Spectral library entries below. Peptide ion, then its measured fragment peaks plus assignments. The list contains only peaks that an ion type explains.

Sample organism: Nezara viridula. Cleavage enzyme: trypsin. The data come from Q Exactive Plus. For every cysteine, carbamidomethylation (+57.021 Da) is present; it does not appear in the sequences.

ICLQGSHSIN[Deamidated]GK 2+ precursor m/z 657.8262
129.102	449	y1-H2O
130.086	86	y1-NH3
133.043	54	immonium C(cam)
147.112	153	y1
186.124	28	y2-H2O
204.134	537	y2
242.149	86	LQ internal
246.127	342	a2
274.121	999	b2
301.151	54	y3-H2O
319.161	551	y3
369.151	43	GSHS internal
387.204	183	b3
402.180	91	CLQ internal
432.245	89	y4
456.217	47	y9-NH3++
519.279	172	y5
521.269	128	y10++
592.285	102	y11-H2O++
592.773	105	y11-NH3++
601.284	401	y11++
648.820	119	precursor-H2O++
743.365	92	y7
782.376	101	y8-H2O
796.377	63	b7
800.388	508	y8
865.398	53	b8-H2O
883.405	162	b8
910.433	93	y9-H2O
911.422	253	y9-NH3
928.445	218	y9
978.478	91	b9-H2O
996.493	86	b9
1023.521	76	y10-H2O
1041.532	614	y10
1111.522	194	b10
1201.552	68	y11
How sure: firm, 99%

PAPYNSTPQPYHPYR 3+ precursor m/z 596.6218
136.076	227	immonium Y
141.102	455	a2
169.097	336	b2
175.119	50	y1
286.651	53	y4++
375.166	246	PYN internal
416.708	268	y6++
435.235	518	y3
529.264	272	y8++
540.589	361	y13+++
540.925	461	y13+++ M+1
563.242	60	PYNST internal
572.293	265	y4
579.785	119	y9++
623.302	113	y10++
680.324	214	y11++
731.335	50	b7
735.357	111	y5
761.860	225	y12++
810.380	123	y13++
832.408	999	y6
960.465	49	y7
1057.516	648	y8
How sure: firm, 99%

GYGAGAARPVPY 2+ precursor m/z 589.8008
136.076	375	immonium Y
193.097	674	a2
221.092	214	b2
278.113	450	b3
279.134	999	y2
321.154	68	a4
349.149	37	b4
459.197	38	b6-H2O
580.795	125	precursor-H2O++
631.350	67	y5
702.393	263	y6
704.339	68	b8
773.427	165	y7
830.450	618	y8
872.474	319	a10
900.468	447	b10
958.511	496	y10
How sure: firm, 99%

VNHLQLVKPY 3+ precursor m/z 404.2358
84.045	139	immonium Q-NH3
84.081	108	immonium K-NH3
86.097	491	immonium L/I
101.071	65	immonium Q
110.071	137	immonium H
136.075	75	immonium Y
182.080	16	y1
226.154	36	KP internal
228.170	62	VK internal
251.149	33	HL internal
252.108	275	NH internal
279.133	999	y2
296.664	32	b5++
334.149	32	b3-NH3
341.217	28	QLV internal
351.176	184	b3
355.233	37	LQL internal
407.228	188	y3
447.232	31	b4-NH3
464.259	88	b4
493.249	98	NHLQ internal
499.296	32	y8++
506.295	92	y4
547.802	74	y9-NH3++
556.315	99	y9++
575.289	18	b5-NH3
592.316	91	b5
619.377	46	y5
677.407	30	a6
688.382	56	b6-NH3
705.401	109	b6
730.408	43	y6-NH3
860.517	29	y7
How sure: firm, 99%